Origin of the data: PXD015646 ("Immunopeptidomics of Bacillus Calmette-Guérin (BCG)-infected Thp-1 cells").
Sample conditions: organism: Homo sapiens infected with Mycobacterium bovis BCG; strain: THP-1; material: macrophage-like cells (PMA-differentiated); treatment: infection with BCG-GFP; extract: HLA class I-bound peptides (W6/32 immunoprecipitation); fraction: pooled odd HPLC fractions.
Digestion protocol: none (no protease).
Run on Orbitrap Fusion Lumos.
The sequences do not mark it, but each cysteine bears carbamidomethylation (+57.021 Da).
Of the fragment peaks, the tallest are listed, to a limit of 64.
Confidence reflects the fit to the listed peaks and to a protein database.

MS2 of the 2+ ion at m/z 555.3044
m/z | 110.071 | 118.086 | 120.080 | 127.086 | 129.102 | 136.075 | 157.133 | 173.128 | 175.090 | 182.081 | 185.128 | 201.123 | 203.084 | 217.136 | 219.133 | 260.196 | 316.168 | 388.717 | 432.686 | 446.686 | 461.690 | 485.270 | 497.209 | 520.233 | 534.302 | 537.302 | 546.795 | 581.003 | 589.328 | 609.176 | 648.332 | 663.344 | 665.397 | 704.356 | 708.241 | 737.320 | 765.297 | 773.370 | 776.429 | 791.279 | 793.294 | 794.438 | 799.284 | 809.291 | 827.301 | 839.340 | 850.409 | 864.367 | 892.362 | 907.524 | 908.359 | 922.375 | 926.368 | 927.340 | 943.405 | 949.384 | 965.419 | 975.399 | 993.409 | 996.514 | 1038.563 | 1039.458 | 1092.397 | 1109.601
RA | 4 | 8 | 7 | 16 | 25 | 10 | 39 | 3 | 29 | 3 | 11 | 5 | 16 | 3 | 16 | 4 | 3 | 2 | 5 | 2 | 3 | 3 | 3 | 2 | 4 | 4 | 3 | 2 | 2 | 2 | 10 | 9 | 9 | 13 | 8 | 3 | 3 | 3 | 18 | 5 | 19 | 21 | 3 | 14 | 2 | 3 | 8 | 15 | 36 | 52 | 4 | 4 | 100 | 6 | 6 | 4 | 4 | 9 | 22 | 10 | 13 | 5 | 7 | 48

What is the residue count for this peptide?
Residues: 9.

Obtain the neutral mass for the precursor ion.
1108.594 Da. Working: subtract the proton mass 1.00728 from the m/z, then multiply by 2.

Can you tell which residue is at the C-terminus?
Leucine or isoleucine, i.e. L/I.

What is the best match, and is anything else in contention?
- AMLEKNYKL	almost certain, 99%

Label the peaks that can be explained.
260.196 = y2, 537.302 = y4, 665.397 = y5, 794.438 = y6, 907.524 = y7, 1038.563 = y8, 203.084 = b2, 316.168 = b3, 850.409 = b7, 776.429 = y6-H2O, 388.717 = y6-H2O^2+, 175.090 = a2, 546.795 = precursor-NH3^2+, 1109.601 = precursor, 485.270 = internal-LEKN, 534.302 = internal-KNYK, 136.075 = immonium Y

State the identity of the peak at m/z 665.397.
The peak at m/z 665.397 is assigned to y5, which represents the last 5 residues (KNYKL), charge 1+.